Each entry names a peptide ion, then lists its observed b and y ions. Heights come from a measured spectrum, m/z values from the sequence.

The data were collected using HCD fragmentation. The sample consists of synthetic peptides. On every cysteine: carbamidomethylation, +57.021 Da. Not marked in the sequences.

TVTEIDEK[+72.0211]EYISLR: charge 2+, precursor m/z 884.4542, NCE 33
175.119,0.453 y1+
201.123,0.083 b2+
288.203,0.094 y2+
302.171,0.305 b3+
431.214,0.663 b4+
544.298,0.121 b5+
1224.611,1.000 y9+
1337.695,0.334 y10+
1567.785,0.136 y12+

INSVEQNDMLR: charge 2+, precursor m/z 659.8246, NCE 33
175.119,0.281 y1+
228.134,0.288 b2+
288.203,0.072 y2+
315.166,0.185 b3+
388.690,0.009 y6++
414.235,0.011 b4+
419.243,0.190 y3+
453.211,0.007 y7++
534.270,0.085 y4+
546.261,0.014 y9++
648.313,0.211 y5+
776.372,0.390 y6+
905.415,1.000 y7+
1004.483,0.299 y8+
1091.515,0.815 y9+
1144.530,0.010 b10+
1205.558,0.235 y10+

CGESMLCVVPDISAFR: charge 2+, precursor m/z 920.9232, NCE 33
175.119,0.170 y1+
218.059,0.158 b2+
322.187,0.035 y2+
347.102,0.296 b3+
393.224,0.039 y3+
434.134,0.139 b4+
480.257,0.117 y4+
565.174,0.073 b5+
593.341,0.470 y5+
678.259,0.052 b6+
708.367,0.057 y6+
805.420,1.000 y7+
838.289,0.033 b7+
904.489,0.531 y8+
937.358,0.043 b8+
1003.557,0.384 y9+
1163.588,0.900 y10+
1276.672,0.564 y11+
1407.712,0.184 y12+
1494.744,0.178 y13+

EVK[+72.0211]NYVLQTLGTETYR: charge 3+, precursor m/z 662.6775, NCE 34
175.119,0.287 y1+
215.121,0.063 b3++
229.118,0.038 b2+
338.182,0.046 y2+
429.234,0.108 b3+
439.230,0.093 y3+
459.750,0.027 b7++
543.277,0.060 b4+
568.273,0.077 y4+
574.303,0.108 b9++
669.320,0.148 y5+
706.341,0.263 b5+
726.342,1.000 y6+
805.409,0.162 b6+
839.426,0.342 y7+
918.493,0.043 b7+
940.473,0.404 y8+
1068.532,0.124 y9+
1147.599,0.049 b9+
1181.616,0.066 y10+

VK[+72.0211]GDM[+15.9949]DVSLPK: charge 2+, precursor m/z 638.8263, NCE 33
147.113,0.591 y1+
244.166,0.979 y2+
300.192,0.454 b2+
357.213,0.077 b3+
357.250,0.132 y3+
444.282,0.217 y4+
472.240,0.062 b4+
589.292,0.307 y10++
734.303,0.157 b6+
920.439,0.138 y8+
977.461,1.000 y9+
1177.577,0.099 y10+

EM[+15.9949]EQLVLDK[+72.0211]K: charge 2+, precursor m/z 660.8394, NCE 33
147.113,0.659 y1+
277.085,0.268 b2+
347.229,1.000 y2+
462.256,0.508 y3+
575.340,0.938 y4+
674.408,0.642 y5+
787.492,0.539 y6+
1044.594,0.392 y8+

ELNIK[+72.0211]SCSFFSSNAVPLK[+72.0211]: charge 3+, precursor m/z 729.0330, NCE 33
110.071,0.961 y1++
215.139,0.428 y3++
243.134,1.000 b2+
357.213,0.141 y6++
470.261,0.185 b4+
670.377,0.160 b5+
858.419,0.401 y14++
878.914,0.112 b15++
887.483,0.095 y8+
1181.620,0.215 y10+

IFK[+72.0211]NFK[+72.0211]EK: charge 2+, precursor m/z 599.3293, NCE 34
147.113,0.173 y1+
261.160,0.155 b2+
276.155,0.108 y2+
369.195,0.023 y5++
461.276,0.105 b3+
469.253,0.133 y6++
476.271,0.349 y3+
542.787,0.193 y7++
623.340,0.325 y4+
737.383,0.883 y5+
937.499,1.000 y6+
1084.567,0.557 y7+

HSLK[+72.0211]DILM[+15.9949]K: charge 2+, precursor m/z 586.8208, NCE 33
147.113,1.000 y1+
225.098,0.551 b2+
294.148,0.444 y2+
338.182,0.116 b3+
407.232,0.139 y3+
520.316,0.148 y4+
538.298,0.175 b4+
653.325,0.486 b5+
766.409,0.463 b6+
879.493,0.342 b7+
1035.575,0.286 y8+

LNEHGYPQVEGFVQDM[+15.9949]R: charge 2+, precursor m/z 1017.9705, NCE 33
175.119,0.384 y1+
228.134,0.229 b2+
322.154,0.460 y2+
357.177,0.094 b3+
494.236,0.316 b4+
551.257,0.735 b5+
686.320,0.773 b12++
714.321,1.000 b6+
839.886,0.120 y14++
868.398,0.199 y7+
997.441,0.188 y8+
1096.509,0.120 y9+
1321.620,0.556 y11+
1484.684,0.156 y12+
1541.705,0.148 y13+